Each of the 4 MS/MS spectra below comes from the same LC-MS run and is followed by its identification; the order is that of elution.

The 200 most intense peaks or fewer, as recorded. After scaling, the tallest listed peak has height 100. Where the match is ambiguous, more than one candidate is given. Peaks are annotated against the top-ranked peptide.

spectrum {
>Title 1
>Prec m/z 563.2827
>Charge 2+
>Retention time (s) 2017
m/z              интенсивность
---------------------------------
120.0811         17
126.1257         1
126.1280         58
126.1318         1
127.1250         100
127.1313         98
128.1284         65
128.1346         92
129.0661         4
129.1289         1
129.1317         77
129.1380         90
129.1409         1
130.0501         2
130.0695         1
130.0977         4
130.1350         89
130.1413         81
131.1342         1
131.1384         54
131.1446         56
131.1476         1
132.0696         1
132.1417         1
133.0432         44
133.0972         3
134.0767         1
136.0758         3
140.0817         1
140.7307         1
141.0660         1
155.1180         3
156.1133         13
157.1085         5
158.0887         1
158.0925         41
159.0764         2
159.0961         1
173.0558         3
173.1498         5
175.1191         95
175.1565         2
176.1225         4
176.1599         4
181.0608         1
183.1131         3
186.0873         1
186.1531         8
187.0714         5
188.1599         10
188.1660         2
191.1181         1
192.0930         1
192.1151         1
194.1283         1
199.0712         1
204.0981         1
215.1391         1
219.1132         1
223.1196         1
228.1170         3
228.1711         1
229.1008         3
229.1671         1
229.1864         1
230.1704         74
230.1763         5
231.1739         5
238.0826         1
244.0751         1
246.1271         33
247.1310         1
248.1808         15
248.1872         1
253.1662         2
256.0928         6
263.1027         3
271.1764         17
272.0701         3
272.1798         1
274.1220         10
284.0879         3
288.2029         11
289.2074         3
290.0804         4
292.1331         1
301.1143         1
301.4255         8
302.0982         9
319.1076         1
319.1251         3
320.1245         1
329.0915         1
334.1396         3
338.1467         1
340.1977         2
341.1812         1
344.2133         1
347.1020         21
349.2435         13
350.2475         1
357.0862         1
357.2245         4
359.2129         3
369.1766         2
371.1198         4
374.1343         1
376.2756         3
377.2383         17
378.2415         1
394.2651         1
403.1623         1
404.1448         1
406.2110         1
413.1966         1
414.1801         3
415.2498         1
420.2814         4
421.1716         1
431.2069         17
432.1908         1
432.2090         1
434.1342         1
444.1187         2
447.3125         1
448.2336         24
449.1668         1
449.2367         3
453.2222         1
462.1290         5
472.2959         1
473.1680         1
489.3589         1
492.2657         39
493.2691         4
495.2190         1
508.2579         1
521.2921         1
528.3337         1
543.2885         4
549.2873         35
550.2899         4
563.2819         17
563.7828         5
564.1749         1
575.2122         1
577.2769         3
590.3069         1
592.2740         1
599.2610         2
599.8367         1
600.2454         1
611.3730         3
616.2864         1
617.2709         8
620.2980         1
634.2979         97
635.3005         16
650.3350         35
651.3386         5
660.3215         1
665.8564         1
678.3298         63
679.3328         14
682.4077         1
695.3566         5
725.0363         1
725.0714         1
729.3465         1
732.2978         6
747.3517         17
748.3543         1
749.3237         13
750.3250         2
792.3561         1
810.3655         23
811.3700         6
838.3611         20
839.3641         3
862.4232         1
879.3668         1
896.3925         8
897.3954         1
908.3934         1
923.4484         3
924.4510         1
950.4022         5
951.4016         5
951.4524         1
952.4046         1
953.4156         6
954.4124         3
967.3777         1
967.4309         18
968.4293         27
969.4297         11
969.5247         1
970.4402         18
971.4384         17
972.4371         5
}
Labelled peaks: y1 = 175.12, y2 = 288.20, y3 = 448.23, y4 = 577.28, y5 = 634.30, y6 = 749.32, b1 = 377.24, b2 = 492.27, b3 = 549.29, b4 = 678.33, b5 = 838.36, b6 = 951.45, y1-H2O = 157.11, y1-NH3 = 158.09, y2-NH3 = 271.18, y3-NH3 = 431.21, y5-H2O = 616.29, y5-NH3 = 617.27, y6-NH3 = 732.30, b4-H2O = 660.32, a1 = 349.24, a3 = 521.29, a4 = 650.34, a5 = 810.37, a6 = 923.45, precursor(2+) = 563.28, internal-GE-CO = 159.08, internal-DG = 173.06, internal-GE = 187.07, internal-C(cam)L-CO = 246.13, internal-EC(cam)-H2O = 272.07, internal-C(cam)L = 274.12, internal-DGE-H2O = 284.09, internal-EC(cam) = 290.08, internal-DGE = 302.10, internal-GEC(cam)-H2O = 329.09, internal-GEC(cam) = 347.10, internal-EC(cam)L = 403.16, internal-DGEC(cam) = 462.13, immonium F = 120.08, immonium C(cam) = 133.04, whole tag = 230.17, reporter ion = 126.13, reporter ion = 126.13, reporter ion = 126.13, reporter ion = 127.13, reporter ion = 127.13, reporter ion = 128.13, reporter ion = 128.13, reporter ion = 129.13, reporter ion = 129.13, reporter ion = 129.14, reporter ion = 129.14, reporter ion = 130.14, reporter ion = 130.14, reporter ion = 131.13, reporter ion = 131.14, reporter ion = 131.14, reporter ion = 131.15, y1-NH3 M+1 = 159.10, y1 M+1 = 176.12, whole tag M+1 = 231.17, internal-C(cam)L-CO M+1 = 247.13, y2-NH3 M+1 = 272.18, y2 M+1 = 289.21, a1 M+1 = 350.25, b1 M+1 = 378.24, y3-NH3 M+1 = 432.21, y3 M+1 = 449.24, b2 M+1 = 493.27, b3 M+1 = 550.29, precursor(2+) M+1 = 563.78, y5 M+1 = 635.30, a4 M+1 = 651.34, b4 M+1 = 679.33, y6 M+1 = 750.33, a5 M+1 = 811.37, b5 M+1 = 839.36, a6 M+1 = 924.45
Peptide matches:
1. (tmt)-FDGEC(cam)LR, near certain, 99%
Mass error: +1.9 ppm | Explained intensity: 83% | Stretches of unproven order: none

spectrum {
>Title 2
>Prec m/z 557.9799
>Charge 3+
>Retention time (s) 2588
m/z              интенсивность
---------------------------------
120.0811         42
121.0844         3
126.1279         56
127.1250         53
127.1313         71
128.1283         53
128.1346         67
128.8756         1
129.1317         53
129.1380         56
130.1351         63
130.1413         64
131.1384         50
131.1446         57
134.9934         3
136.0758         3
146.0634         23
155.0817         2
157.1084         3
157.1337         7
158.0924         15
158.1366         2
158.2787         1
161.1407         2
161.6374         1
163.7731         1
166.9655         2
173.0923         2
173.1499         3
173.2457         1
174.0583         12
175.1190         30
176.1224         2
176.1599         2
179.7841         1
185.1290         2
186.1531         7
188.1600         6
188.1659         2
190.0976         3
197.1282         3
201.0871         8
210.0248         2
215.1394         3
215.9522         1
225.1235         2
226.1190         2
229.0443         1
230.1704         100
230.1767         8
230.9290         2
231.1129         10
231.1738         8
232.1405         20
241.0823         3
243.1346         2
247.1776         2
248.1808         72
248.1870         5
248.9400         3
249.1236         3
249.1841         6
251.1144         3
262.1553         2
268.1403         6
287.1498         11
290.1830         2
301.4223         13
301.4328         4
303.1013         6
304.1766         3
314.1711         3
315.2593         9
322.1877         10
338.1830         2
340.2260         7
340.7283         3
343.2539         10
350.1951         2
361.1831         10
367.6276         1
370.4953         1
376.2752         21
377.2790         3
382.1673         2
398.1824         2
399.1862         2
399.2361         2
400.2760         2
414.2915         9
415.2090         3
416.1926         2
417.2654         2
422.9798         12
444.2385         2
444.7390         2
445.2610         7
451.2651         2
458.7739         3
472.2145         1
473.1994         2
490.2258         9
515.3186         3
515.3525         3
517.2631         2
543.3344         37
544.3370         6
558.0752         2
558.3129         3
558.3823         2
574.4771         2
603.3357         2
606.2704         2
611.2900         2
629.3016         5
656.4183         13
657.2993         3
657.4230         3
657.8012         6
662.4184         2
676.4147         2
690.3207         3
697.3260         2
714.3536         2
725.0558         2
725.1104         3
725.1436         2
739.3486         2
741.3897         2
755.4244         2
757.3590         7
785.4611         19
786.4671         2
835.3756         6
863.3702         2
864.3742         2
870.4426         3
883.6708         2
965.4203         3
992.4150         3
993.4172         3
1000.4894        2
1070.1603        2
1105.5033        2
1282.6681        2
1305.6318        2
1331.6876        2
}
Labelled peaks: y1 = 175.12, y2 = 232.14, y3 = 361.18, y4 = 490.23, y7(2+) = 444.24, b1 = 343.25, b2 = 414.29, b3 = 543.33, b4 = 656.42, b5 = 785.46, y1-H2O = 157.11, y1-NH3 = 158.09, y4-H2O = 472.21, y4-NH3 = 473.20, y5-NH3 = 629.30, y6-NH3 = 757.36, y7-NH3 = 870.44, a1 = 315.26, internal-AEL = 314.17, whole tag = 230.17, reporter ion = 126.13, reporter ion = 127.13, reporter ion = 127.13, reporter ion = 128.13, reporter ion = 128.13, reporter ion = 129.13, reporter ion = 129.14, reporter ion = 130.14, reporter ion = 130.14, reporter ion = 131.14, reporter ion = 131.14, y1 M+1 = 176.12, y7(2+) M+1 = 444.74, b3 M+1 = 544.34, b4 M+1 = 657.42, b5 M+1 = 786.47
Peptide matches:
1. (tmt)-IAELEIQREEGR, near certain, 99%
Mass error: +1.5 ppm | Explained intensity: 66% | Stretches of unproven order: I6-R8

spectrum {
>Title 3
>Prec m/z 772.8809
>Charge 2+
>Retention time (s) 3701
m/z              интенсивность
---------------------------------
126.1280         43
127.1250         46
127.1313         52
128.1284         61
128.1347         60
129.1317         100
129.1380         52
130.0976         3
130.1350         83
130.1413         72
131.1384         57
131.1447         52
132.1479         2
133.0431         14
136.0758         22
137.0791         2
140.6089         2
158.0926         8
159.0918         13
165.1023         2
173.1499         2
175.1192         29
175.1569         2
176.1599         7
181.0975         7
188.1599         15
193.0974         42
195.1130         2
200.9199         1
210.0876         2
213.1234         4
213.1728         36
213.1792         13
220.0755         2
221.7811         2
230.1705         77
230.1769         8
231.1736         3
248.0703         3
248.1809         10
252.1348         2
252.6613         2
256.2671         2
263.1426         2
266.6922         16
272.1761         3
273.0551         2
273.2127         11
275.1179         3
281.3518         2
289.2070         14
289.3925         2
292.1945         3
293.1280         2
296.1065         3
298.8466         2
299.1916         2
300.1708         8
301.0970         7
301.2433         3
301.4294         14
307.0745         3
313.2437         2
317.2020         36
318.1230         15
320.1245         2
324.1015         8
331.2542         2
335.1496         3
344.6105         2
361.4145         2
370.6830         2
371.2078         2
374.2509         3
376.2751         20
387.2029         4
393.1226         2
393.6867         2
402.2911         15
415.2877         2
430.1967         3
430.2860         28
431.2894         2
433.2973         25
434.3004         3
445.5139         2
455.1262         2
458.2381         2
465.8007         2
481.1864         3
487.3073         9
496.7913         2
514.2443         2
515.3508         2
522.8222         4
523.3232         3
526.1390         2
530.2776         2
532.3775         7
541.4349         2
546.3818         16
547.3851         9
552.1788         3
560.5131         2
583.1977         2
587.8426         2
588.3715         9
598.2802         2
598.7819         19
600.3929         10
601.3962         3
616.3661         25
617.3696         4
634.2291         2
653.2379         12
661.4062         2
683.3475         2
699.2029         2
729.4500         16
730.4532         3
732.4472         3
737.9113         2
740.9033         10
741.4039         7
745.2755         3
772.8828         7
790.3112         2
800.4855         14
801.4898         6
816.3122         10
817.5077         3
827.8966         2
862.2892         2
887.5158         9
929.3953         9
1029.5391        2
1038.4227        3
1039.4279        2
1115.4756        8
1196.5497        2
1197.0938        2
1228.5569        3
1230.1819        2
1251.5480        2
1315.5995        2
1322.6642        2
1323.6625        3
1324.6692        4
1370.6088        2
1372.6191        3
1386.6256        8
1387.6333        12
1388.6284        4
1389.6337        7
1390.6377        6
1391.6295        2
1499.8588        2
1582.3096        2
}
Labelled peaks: y1 = 175.12, y2 = 335.15, y5 = 745.28, y6 = 816.31, y7 = 929.40, y8 = 1115.48, y9 = 1228.56, b1 = 317.20, b2 = 430.29, b3 = 616.37, b4 = 729.45, b5 = 800.49, b6 = 887.52, y1-NH3 = 158.09, y2-NH3 = 318.12, y3-NH3 = 481.19, b7-H2O = 1029.54, a1 = 289.21, a2 = 402.29, a3 = 588.37, precursor(2+) = 772.88, internal-WLA = 371.21, internal-WLAS = 458.24, immonium C(cam) = 133.04, immonium Y = 136.08, immonium W = 159.09, whole tag = 230.17, reporter ion = 126.13, reporter ion = 127.13, reporter ion = 127.13, reporter ion = 128.13, reporter ion = 128.13, reporter ion = 129.13, reporter ion = 129.14, reporter ion = 130.14, reporter ion = 130.14, reporter ion = 131.14, reporter ion = 131.14, reporter ion M+1 = 132.15, immonium Y M+1 = 137.08, whole tag M+1 = 231.17, b2 M+1 = 431.29, b3 M+1 = 617.37, b4 M+1 = 730.45, b5 M+1 = 801.49
Peptide matches:
1. (tmt)-SLWLASC(cam)YC(cam)R, near certain, 99%
Mass error: -0.4 ppm | Explained intensity: 66% | Stretches of unproven order: C7-Y8

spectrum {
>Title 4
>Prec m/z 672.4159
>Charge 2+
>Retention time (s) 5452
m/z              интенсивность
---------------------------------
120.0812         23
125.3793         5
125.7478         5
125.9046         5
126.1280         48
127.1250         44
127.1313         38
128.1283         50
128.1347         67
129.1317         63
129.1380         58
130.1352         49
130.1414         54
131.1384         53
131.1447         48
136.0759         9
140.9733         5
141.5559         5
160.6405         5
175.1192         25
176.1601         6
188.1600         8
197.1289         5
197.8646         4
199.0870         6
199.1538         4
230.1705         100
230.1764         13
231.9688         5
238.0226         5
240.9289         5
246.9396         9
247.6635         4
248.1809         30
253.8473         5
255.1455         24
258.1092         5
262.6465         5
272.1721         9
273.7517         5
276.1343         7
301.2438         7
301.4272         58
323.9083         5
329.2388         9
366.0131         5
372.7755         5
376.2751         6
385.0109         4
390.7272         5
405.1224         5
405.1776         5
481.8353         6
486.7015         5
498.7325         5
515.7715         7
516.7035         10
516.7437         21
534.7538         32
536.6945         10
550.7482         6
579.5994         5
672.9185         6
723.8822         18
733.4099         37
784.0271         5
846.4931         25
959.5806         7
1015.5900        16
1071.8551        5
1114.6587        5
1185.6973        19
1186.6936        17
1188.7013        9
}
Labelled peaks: y1 = 175.12, y2 = 272.17, y8 = 1015.59, b1 = 329.24, b4 = 733.41, b5 = 846.49, b6 = 959.58, y2-NH3 = 255.15, a1 = 301.24, internal-FQE = 405.18, immonium F = 120.08, whole tag = 230.17, reporter ion = 126.13, reporter ion = 127.13, reporter ion = 127.13, reporter ion = 128.13, reporter ion = 128.13, reporter ion = 129.13, reporter ion = 129.14, reporter ion = 130.14, reporter ion = 130.14, reporter ion = 131.14, reporter ion = 131.14
Peptide matches:
1. (tmt)-VFQELLLPR, near certain, 99%
Mass error: -0.2 ppm | Explained intensity: 66% | Stretches of unproven order: F2-E4

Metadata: The origin of the sample is Mus musculus. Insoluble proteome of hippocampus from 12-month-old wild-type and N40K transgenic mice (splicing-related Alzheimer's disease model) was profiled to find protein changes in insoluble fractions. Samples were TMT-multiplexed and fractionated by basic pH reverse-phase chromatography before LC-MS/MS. Sample details: run type: fraction series; material: hippocampus; time: 12 months of age; extract: RIPA-insoluble fraction (8 M urea, 2% SDS); tmt mix: wild type and N40K transgenic; fraction: 34. The peptides come from proteins digested with trypsin. Data were collected with HCD fragmentation on Q Exactive HF.